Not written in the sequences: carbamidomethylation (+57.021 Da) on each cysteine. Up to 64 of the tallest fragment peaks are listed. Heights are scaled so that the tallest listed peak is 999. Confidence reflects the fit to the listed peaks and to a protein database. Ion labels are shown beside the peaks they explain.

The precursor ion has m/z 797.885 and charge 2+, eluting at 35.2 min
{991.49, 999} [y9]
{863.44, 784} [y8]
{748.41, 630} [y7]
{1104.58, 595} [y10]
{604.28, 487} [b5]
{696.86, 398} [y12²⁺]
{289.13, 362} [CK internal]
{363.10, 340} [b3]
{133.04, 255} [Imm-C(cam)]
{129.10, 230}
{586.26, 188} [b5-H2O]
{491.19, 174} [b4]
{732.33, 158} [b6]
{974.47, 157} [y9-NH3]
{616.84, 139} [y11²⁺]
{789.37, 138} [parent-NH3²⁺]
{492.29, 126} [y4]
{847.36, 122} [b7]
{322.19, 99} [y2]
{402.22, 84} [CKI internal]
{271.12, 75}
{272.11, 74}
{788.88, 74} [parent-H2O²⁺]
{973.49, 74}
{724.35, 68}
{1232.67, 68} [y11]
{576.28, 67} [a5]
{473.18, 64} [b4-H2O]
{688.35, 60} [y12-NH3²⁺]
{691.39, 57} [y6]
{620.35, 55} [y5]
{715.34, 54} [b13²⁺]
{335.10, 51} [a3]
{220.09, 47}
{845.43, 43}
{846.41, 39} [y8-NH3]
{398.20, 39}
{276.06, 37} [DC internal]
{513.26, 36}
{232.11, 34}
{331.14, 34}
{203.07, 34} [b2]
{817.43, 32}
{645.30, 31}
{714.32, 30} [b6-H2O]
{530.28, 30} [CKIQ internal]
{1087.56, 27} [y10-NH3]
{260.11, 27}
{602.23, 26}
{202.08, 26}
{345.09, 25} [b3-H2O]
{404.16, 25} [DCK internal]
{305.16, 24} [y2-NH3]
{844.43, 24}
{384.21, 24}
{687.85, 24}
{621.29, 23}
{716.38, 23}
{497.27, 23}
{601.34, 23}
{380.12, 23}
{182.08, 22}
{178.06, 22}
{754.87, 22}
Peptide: SDCKIQN(deam)GAQGIRF - 99%
Modified residues: deamidation on N7
Elemental formula: C66H107N21O23S
Calculated monoisotopic mass: 1593.7569 Da
Share of listed intensity explained: 86%
Bond coverage: 11 of 13
Protein's organism: Homo sapiens
Observed mass: 1593.755 Da
Stretches of unproven order: S1-D2, G11-I12

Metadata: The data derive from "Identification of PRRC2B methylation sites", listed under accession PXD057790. Organism: Homo sapiens. The sample: strain: HEK 293T; extract: chymotrypsin digest. The peptides result from digestion with chymotrypsin. Data were collected with HCD fragmentation on Q Exactive.